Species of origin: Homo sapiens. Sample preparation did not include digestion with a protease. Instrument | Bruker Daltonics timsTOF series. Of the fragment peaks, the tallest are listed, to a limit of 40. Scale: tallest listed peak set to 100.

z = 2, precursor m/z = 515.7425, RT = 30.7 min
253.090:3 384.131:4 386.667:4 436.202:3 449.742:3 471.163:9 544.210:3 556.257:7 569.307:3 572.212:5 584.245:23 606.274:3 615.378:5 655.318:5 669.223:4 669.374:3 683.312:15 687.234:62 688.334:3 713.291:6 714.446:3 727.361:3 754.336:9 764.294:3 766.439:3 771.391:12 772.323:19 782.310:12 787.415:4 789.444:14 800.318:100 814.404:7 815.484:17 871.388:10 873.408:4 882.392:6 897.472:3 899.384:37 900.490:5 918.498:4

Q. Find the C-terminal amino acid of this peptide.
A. L/I (leucine or isoleucine).

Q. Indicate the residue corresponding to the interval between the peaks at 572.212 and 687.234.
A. The separation is 115.022, consistent with aspartate (D) at residue mass 115.027.

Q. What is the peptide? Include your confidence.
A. SESMHDLVL, probability 99%

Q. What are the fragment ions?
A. 253.090 int HD, 384.131 int MHD, 471.163 int SMHD, 544.210 a5, 572.212 b5, 669.223 b6-H2O, 687.234 b6, 772.323 a7, 782.310 b7-H2O, 800.318 b7, 814.404 y7, 871.388 a8, 899.384 b8

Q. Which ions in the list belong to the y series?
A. y7.

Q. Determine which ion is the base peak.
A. That's b7 at m/z 800.318, in other words the first 7 residues (SESMHDL), charge 1+.